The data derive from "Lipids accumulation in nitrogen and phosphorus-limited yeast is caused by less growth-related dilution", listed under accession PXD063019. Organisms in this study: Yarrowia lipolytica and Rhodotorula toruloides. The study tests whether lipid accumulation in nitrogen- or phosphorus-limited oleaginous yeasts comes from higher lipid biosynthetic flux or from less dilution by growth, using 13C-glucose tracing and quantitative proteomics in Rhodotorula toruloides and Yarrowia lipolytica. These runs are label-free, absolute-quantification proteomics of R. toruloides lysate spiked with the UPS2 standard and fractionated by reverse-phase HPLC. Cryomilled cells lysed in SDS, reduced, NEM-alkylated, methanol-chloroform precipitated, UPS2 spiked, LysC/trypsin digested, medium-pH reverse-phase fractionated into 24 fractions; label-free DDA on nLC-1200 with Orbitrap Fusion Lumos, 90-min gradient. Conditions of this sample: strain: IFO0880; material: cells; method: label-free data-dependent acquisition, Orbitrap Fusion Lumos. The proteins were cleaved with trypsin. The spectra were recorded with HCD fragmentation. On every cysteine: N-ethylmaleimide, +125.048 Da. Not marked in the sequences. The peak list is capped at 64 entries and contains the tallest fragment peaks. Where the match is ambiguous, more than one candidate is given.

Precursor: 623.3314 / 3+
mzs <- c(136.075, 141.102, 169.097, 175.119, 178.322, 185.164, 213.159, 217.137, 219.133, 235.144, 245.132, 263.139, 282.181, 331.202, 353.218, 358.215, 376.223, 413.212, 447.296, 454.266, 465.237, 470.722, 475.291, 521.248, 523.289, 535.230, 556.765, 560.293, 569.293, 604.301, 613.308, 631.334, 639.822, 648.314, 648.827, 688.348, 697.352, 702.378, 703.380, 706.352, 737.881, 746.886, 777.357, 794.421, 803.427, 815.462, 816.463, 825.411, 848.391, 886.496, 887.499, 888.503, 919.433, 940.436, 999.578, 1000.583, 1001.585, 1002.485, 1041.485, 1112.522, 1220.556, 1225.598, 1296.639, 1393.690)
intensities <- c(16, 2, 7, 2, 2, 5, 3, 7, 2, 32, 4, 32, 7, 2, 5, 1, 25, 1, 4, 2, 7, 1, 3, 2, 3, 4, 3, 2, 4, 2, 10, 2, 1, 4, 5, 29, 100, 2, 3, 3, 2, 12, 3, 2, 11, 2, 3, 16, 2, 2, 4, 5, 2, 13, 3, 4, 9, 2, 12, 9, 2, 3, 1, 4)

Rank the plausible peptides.
YVLVPALATN[Deamidated]HGAAQWR
Posterior probability: 99%

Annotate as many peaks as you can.
136.075 -> immonium Y, 141.102 -> int. PA-CO, 169.097 -> int. PA, 175.119 -> y1, 185.164 -> int. VL-CO, 213.159 -> int. VL, 235.144 -> a2, 245.132 -> y3^2, 263.139 -> b2, 282.181 -> int. PAL, 353.218 -> int. PALA, 358.215 -> b3-H2O, 376.223 -> b3, 413.212 -> y7^2, 447.296 -> a4, 454.266 -> int. PALAT, 470.722 -> y8^2, 475.291 -> b4, 521.248 -> y9^2, 556.765 -> y10^2, 560.293 -> y4, 569.293 -> int. PALATN[Deamidated], 604.301 -> y11-H2O^2, 613.308 -> y11^2, 631.334 -> y5, 639.822 -> y12-H2O^2, 648.827 -> y12^2, 688.348 -> y6, 697.352 -> y13^2, 737.881 -> y14-H2O^2, 746.886 -> y14^2, 794.421 -> y15-H2O^2, 803.427 -> y15^2, 825.411 -> y7, 940.436 -> y8, 1041.485 -> y9, 1112.522 -> y10, 1225.598 -> y11, 1296.639 -> y12, 1393.690 -> y13

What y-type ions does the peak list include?
y1, y3, y4, y5, y6, y7, y8, y9, y10, y11, y12, y13, y14 and y15.

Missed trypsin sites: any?
No missed sites.

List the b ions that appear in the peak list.
b2, b3 and b4.